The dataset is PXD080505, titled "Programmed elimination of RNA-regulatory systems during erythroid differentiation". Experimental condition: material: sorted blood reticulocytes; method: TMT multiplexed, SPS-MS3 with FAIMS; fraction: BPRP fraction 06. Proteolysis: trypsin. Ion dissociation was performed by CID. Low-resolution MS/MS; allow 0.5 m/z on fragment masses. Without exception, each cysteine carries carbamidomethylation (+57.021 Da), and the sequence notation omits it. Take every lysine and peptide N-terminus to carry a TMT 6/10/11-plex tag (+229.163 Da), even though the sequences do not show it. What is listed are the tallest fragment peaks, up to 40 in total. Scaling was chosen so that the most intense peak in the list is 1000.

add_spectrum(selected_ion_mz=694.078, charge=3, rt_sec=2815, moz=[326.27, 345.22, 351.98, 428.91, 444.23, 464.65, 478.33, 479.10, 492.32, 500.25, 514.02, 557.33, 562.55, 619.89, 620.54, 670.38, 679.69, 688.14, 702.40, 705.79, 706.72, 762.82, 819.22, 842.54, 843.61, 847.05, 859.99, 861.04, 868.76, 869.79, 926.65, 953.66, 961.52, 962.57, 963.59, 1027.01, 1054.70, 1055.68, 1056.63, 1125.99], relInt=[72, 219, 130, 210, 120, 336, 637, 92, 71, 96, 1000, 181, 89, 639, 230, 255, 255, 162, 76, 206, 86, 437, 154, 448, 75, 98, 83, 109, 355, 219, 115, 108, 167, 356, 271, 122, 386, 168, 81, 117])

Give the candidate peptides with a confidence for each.
DKPGVAPDTALLTPAR
Reliability: 99%
Also possible: none found

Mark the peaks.
514.02: b6 2+, 619.89: b8 2+, 478.33: b5 2+, 842.54: y8, 762.82: b11 2+, 1054.70: y10, 868.76: y15 2+, 670.38: y6 or b9 2+, 345.22: b1, 428.91: b4 2+, 705.79: b10 2+, 557.33: y5, 1055.68: y10 iso1, 688.14: precursor-H2O 3+, 819.22: b12 2+, 351.98: b2 2+, 444.23: y4, 953.66: b15 2+, 562.55: b7 2+, 702.40: b2, 843.61: y8 iso1, 326.27: y3-NH3

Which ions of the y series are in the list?
y4, y5, y8, y10 and y15.

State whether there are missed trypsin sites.
It has none.